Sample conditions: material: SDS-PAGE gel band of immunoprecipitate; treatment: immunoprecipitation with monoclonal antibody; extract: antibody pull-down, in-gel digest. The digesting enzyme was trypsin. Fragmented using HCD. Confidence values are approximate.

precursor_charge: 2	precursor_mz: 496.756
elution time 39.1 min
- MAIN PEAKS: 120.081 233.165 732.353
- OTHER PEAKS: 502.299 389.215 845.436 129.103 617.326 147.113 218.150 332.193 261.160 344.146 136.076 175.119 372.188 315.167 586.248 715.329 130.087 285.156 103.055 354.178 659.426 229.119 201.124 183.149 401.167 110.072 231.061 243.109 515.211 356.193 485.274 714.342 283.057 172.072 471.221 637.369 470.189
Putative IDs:
#1 FLDDLGNAK: 0.99
Species: Homo sapiens | Measured neutral mass: 991.497 Da | Residues whose order the peaks leave open: none
Identified fragments:
  147.113 y1
  218.150 y2
  332.193 y3
  389.215 y4
  502.299 y5
  617.326 y6
  732.353 y7
  845.436 y8
  261.160 b2
  129.103 y1-H2O
  130.087 y1-NH3
  201.124 y2-NH3
  315.167 y3-NH3
  372.188 y4-NH3
  485.274 y5-NH3
  714.342 y7-H2O
  715.329 y7-NH3
  233.165 a2
  172.072 internal GN
  229.119 internal LD
  231.061 internal DD
  243.109 internal GNA
  285.156 internal LGN
  344.146 internal LDD
  356.193 internal LGNA
  401.167 internal DDLG
  120.081 immonium F